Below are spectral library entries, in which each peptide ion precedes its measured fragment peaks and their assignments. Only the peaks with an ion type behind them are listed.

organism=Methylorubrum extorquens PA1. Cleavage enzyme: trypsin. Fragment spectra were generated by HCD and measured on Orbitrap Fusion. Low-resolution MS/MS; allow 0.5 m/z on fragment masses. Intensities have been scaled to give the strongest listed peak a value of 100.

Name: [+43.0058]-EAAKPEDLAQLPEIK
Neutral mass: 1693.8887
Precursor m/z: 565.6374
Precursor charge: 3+
129.1,62.2% y1-H2O
147.2,21.3% y1
173.1,34.2% b1
260.2,43.2% y2
486.2,100.0% y4
539.8,27.1% b10-H2O^2
581.4,23.9% y5-H2O
599.4,61.5% y5
627.3,22.7% y11^2
709.5,20.0% b13-H2O^2 or y6-H2O
726.7,20.3% y13^2
727.5,24.8% y6
784.5,31.1% b7
Conf.: 90%

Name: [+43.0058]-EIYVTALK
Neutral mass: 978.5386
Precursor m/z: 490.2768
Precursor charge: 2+
129.1,15.5% y1-H2O
136.2,27.7% immonium Y
145.1,37.4% a1
147.1,11.9% y1
173.0,100.0% b1
243.3,3.7% y2-NH3
258.1,4.2% a2
260.2,7.0% y2
286.0,22.6% b2
331.2,15.6% y3
432.2,53.0% y4
449.2,5.0% b3
531.4,43.8% y5
532.4,5.2% y5 M+1
548.3,9.0% b4
649.3,4.1% b5
694.5,77.7% y6
695.5,17.0% y6 M+1
807.5,24.2% y7
808.6,3.8% y7 M+1
Conf.: 90%

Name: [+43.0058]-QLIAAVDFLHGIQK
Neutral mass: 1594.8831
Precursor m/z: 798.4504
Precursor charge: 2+
129.2,9.1% y1-H2O
144.2,11.2% a1
172.2,44.2% b1
257.1,8.1% a2 or y2-H2O
275.1,6.1% y2
285.0,100.0% b2
381.3,15.6% b3-NH3
398.3,47.6% b3
399.2,18.1% b3 M+1
445.2,19.1% y4
452.3,6.1% b4-NH3
469.3,20.9% b4
529.0,10.9% y9^2
540.3,11.7% b5
582.3,11.6% y5
639.4,8.4% b6
656.8,21.8% y12^2
713.4,13.7% y13^2
754.6,8.4% b7
842.6,15.6% y7
883.5,5.7% b8-H2O
957.7,32.0% y8
958.7,17.4% y8 M+1
1056.8,20.9% y9
1109.9,6.0% y10-H2O
1127.7,16.4% y10
1198.7,13.5% y11
Conf.: 90%